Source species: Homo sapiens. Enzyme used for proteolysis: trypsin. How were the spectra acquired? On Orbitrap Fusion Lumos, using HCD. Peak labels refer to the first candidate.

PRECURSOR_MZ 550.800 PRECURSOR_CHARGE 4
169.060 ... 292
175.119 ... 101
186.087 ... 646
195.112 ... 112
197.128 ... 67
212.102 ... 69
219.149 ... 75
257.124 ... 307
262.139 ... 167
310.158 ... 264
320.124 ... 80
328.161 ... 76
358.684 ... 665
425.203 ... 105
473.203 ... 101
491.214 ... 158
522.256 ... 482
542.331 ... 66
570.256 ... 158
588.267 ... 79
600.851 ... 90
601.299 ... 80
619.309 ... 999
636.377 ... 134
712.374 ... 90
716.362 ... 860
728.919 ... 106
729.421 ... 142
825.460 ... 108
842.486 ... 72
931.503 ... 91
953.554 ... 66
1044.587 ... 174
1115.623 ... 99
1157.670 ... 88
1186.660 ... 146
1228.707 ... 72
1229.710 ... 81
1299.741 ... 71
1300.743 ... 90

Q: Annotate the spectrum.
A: {"b(2)-NH3": 169.06, "b(2)": 186.09, "int. PP": 195.11, "b(3)": 257.12, "y(2)": 262.14, "y(5)++": 310.16, "int. FDG": 320.12, "b(4)": 328.16, "y(6)++": 358.68, "y(3)": 425.20, "int. PPYD": 473.20, "y(4)": 522.26, "int. PPPYD": 570.26, "y(5)-H2O": 601.30, "y(5)": 619.31, "b(7)": 712.37, "y(6)": 716.36, "b(8)": 825.46, "b(9)": 953.55}

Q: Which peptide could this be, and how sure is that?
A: GQAALDRLKVFDGIPPPYDK, confident